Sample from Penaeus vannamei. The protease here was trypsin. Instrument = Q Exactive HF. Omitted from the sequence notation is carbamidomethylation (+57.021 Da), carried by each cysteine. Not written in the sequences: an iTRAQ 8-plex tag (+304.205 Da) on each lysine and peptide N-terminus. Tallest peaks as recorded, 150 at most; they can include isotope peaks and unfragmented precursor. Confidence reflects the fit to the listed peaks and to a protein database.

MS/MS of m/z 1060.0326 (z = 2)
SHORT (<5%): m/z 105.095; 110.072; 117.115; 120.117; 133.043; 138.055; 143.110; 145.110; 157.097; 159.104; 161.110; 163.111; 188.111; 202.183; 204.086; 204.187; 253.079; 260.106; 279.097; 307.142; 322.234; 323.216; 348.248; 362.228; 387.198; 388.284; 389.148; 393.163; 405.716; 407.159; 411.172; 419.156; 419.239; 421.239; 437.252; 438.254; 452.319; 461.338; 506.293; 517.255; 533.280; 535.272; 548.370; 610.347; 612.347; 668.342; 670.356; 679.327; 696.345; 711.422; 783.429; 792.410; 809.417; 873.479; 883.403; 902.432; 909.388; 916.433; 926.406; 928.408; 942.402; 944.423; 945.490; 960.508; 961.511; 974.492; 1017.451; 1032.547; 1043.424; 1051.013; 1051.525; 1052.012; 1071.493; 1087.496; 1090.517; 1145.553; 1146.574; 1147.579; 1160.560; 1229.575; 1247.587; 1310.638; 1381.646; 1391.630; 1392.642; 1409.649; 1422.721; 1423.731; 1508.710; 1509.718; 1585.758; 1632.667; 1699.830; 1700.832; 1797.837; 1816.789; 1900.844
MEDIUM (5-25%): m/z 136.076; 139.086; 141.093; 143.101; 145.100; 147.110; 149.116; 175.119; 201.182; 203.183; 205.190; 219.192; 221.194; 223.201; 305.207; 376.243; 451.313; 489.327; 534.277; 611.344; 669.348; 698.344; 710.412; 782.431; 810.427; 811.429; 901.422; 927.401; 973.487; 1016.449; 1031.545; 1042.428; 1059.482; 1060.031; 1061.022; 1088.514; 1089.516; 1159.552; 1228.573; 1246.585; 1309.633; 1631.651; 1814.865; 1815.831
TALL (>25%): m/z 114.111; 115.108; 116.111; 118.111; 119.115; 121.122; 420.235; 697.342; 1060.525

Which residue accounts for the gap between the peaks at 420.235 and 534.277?
Spacing 114.042 -> asparagine (N), residue mass 114.043.

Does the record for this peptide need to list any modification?
No, none.

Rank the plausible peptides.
{"DNYIYDASYVCK": "confident"}

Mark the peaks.
114.111 [reporter]; 115.108 [reporter]; 116.111 [reporter]; 117.115 [reporter]; 118.111 [reporter]; 119.115 [reporter]; 120.117 [reporter]; 121.122 [reporter]; 133.043 [immonium C(cam)]; 136.076 [immonium Y]; 260.106 [internal VC]; 279.097 [internal YD]; 420.235 [b1]; 421.239 [b1 iso1]; 451.313 [y1]; 452.319 [y1 iso1]; 517.255 [b2-NH3]; 534.277 [b2]; 611.344 [y2]; 612.347 [y2 iso1]; 669.348 [a3]; 670.356 [a3 iso1]; 679.327 [b3-H2O]; 697.342 [b3]; 698.344 [b3 iso1]; 710.412 [y3]; 711.422 [y3 iso1]; 782.431 [a4]; 783.429 [a4 iso1]; 792.410 [b4-H2O]; 810.427 [b4]; 811.429 [b4 iso1]; 873.479 [y4]; 945.490 [a5]; 960.508 [y5]; 961.511 [y5 iso1]; 973.487 [b5]; 974.492 [b5 iso1]; 1031.545 [y6]; 1032.547 [y6 iso1]; 1051.013 [parent-H2O(2+)]; 1051.525 [parent-NH3(2+)]; 1060.031 [parent(2+)]; 1060.525 [a6]; 1071.493 [b6-NH3]; 1088.514 [b6]; 1089.516 [b6 iso1]; 1090.517 [b6 iso2]; 1146.574 [y7]; 1147.579 [y7 iso1]; 1159.552 [b7]; 1160.560 [b7 iso1]; 1228.573 [b8-H2O]; 1229.575 [b8-H2O iso1]; 1246.585 [b8]; 1247.587 [b8 iso1]; 1309.633 [y8]; 1310.638 [y8 iso1]; 1381.646 [a9]; 1391.630 [b9-H2O]; 1392.642 [b9-H2O iso1]; 1409.649 [b9]; 1422.721 [y9]; 1423.731 [y9 iso1]; 1508.710 [b10]; 1509.718 [b10 iso1]; 1699.830 [y11]; 1700.832 [y11 iso1]

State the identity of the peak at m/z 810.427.
The ion at m/z 810.427 is b4, corresponding to the first 4 residues (DNYI), charge 1+.

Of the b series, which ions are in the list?
b1, b2, b3, b4, b5, b6, b7, b8, b9 and b10.